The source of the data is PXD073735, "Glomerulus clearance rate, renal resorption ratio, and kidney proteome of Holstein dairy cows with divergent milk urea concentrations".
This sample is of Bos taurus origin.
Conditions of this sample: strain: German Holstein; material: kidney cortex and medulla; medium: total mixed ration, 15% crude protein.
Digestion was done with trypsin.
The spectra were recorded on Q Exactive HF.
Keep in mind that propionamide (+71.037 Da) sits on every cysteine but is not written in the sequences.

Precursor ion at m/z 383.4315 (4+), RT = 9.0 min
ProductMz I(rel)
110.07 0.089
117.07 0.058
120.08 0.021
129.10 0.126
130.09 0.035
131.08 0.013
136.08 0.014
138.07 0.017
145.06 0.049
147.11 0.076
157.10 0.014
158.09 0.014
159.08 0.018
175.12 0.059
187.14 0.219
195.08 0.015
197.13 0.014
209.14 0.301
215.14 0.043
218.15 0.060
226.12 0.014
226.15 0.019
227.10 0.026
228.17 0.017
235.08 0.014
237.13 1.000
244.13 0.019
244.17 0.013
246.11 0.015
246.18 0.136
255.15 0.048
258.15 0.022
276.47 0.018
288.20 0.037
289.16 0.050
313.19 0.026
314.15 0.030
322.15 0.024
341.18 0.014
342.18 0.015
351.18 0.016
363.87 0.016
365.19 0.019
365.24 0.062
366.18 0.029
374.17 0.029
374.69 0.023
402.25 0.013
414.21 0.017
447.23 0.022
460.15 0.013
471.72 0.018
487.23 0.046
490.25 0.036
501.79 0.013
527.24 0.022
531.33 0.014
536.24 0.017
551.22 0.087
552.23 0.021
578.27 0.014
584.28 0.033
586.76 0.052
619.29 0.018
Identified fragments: 147.11 -> y1, 218.15 -> y2, 447.23 -> y4, 584.28 -> y5, 414.21 -> y7 2+, 276.47 -> y7 3+, 471.72 -> y8 2+, 536.24 -> y9 2+, 586.76 -> y10 2+, 145.06 -> b2, 246.11 -> b3, 129.10 -> y1-H2O, 130.09 -> y1-NH3, 527.24 -> y9-H2O 2+, 341.18 -> b4-H2O, 117.07 -> a2, 110.07 -> imm(H)
Peptide candidates:
  SGTLTEDDKHNN[Deamidated]AK [tentative]
  SGTLTEDDKHN[Deamidated]NAK [doubtful]
The fragments leave the site open.
From protein: Plastin-3 (PLS3, A7E3Q8)
Precursor neutral mass: 1529.697 Da